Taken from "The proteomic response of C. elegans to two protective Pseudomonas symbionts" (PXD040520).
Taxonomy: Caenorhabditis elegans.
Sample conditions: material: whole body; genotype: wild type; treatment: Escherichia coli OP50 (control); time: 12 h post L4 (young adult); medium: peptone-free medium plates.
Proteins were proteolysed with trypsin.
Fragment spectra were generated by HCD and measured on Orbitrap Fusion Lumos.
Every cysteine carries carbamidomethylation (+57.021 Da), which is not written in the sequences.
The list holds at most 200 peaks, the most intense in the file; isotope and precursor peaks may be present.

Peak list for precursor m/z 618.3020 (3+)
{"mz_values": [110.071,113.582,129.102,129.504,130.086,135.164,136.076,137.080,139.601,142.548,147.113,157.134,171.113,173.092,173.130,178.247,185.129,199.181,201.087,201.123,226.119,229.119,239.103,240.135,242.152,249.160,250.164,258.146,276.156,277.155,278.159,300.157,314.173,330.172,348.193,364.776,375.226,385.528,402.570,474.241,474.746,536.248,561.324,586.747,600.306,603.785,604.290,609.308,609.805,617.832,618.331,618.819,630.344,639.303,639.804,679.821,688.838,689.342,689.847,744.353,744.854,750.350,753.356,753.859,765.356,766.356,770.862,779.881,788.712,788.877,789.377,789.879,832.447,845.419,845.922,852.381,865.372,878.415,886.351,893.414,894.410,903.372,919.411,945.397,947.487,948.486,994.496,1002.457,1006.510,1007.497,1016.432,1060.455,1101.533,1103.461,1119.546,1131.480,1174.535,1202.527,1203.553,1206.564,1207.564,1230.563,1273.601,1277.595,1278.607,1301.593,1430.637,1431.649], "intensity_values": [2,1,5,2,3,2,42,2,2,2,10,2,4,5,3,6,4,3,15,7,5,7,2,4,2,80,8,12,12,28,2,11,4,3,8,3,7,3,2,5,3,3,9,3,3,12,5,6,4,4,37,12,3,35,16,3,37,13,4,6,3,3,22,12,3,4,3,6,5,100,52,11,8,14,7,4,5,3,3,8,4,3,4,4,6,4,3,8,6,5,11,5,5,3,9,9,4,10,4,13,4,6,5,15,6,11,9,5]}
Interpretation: YLAEVASGDDRN[Deamidated]SVVEK (98%)
Modified residues: deamidation on N12
Chemical formula: C78H125N21O31
Error: -0.5 ppm
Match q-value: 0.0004
Assigned peaks: {"147.113": "y1 +K", "276.156": "y2 +E", "375.226": "y3 +V", "561.324": "y5 +SV", "832.447": "y7 +RN[Deamidated]", "947.487": "y8 +D", "474.241": "y8 2+", "1206.564": "y11 +SGD", "603.785": "y11 2+", "1277.595": "y12 +A", "639.303": "y12 2+", "688.838": "y13 2+ +V", "753.356": "y14 2+ +E", "788.877": "y15 2+ +A", "845.419": "y16 2+ +L", "277.155": "b2 +YL", "348.193": "b3 +A", "129.102": "y1-H2O", "130.086": "y1-NH3", "258.146": "y2-H2O", "744.353": "y14-H2O 2+", "779.881": "y15-H2O 2+", "249.160": "a2", "157.134": "internal LA-CO", "171.113": "internal VA", "173.092": "internal AE-CO", "185.129": "internal LA", "201.087": "internal AE", "201.123": "internal EV-CO", "229.119": "internal EV", "300.157": "internal AEV", "314.173": "internal LAE", "136.076": "Y immonium", "137.080": "Y immonium isotope", "250.164": "a2 isotope", "278.159": "b2 isotope", "474.746": "y8 2+ isotope", "604.290": "y11 2+ isotope", "639.804": "y12 2+ isotope", "689.342": "y13 2+ isotope", "689.847": "y13 2+ 2nd isotope", "744.854": "y14-H2O 2+ isotope", "753.859": "y14 2+ isotope", "789.377": "y15 2+ isotope", "789.879": "y15 2+ 2nd isotope", "845.922": "y16 2+ isotope", "948.486": "y8 isotope", "1207.564": "y11 isotope", "1278.607": "y12 isotope"}